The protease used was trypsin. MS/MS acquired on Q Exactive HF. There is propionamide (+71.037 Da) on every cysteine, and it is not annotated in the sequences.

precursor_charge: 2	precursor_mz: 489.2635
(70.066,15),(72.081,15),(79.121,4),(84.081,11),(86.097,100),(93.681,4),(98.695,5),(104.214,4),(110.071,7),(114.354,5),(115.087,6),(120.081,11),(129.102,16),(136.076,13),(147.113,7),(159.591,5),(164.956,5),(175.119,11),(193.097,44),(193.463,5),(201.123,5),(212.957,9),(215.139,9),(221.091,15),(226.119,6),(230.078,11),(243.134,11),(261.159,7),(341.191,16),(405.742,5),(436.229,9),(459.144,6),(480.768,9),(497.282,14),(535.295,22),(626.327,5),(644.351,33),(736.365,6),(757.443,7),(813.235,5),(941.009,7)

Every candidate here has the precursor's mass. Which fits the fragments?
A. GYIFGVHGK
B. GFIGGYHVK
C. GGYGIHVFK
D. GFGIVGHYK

Selected: A, GYIFGVHGK. Matched fragment ions of the b and y series: 6 for A, 1 for B, 1 for C and 1 for D.

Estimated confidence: 99%
Assigned peaks:
- immonium V, 72.081
- immonium K-NH3, 84.081
- immonium L/I, 86.097
- immonium H, 110.071
- immonium F, 120.081
- y1-H2O, 129.102
- immonium Y, 136.076
- y1, 147.113
- a2, 193.097
- b2, 221.091
- internal-IF, 261.159
- y3, 341.191
- y5, 497.282
- y6, 644.351
- y7, 757.443